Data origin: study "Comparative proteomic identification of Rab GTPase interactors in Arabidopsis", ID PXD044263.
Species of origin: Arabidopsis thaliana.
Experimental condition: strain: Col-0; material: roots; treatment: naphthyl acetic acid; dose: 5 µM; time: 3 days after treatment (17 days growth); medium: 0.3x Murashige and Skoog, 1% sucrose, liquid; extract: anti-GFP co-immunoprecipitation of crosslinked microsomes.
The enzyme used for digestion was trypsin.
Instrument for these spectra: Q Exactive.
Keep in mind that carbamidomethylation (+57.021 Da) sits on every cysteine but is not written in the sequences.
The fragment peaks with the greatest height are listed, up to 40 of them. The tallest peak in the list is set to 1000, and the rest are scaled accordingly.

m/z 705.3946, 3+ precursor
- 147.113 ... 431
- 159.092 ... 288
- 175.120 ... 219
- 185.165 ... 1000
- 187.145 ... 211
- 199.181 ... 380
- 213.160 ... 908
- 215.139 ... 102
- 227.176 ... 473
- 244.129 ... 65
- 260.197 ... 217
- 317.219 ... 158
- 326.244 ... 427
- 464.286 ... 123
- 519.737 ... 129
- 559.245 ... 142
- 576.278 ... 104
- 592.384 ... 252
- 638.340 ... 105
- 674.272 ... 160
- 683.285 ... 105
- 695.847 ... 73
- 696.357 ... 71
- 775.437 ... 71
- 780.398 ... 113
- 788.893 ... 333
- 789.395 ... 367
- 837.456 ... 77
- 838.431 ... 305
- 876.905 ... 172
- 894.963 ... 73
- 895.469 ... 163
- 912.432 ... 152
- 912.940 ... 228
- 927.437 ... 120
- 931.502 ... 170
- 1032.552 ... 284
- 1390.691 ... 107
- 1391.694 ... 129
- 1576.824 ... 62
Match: VLLLVWDDKTSHDKFGIK (confident)
Modifications: none
Formula: C99H156N24O27
Monoisotopic mass: 2113.1572 Da
Precursor mass error: +2.3 ppm
Intensity explained: 74%
Backbone bonds with an ion: 13 of 17
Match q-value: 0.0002
Neutral mass: 2113.162 Da
Residues the ladder does not order: V1-L2, D8-K9, S11-D13
Fragment annotation: y1 at 147.113, Imm-W at 159.092, a2 at 185.165, internal-LL-CO at 199.181, b2 at 213.160, internal-LL at 227.176, internal-DK at 244.129, y2 at 260.197, y3 at 317.219, b3 at 326.244, y4 at 464.286, y5 at 592.384, y11++ at 638.340, y12++ at 695.847, y13++ at 788.893, y13++ M+1 at 789.395, y14++ at 838.431, y15++ at 894.963, y8 at 931.502, y9 at 1032.552, y12 at 1390.691, y12 M+1 at 1391.694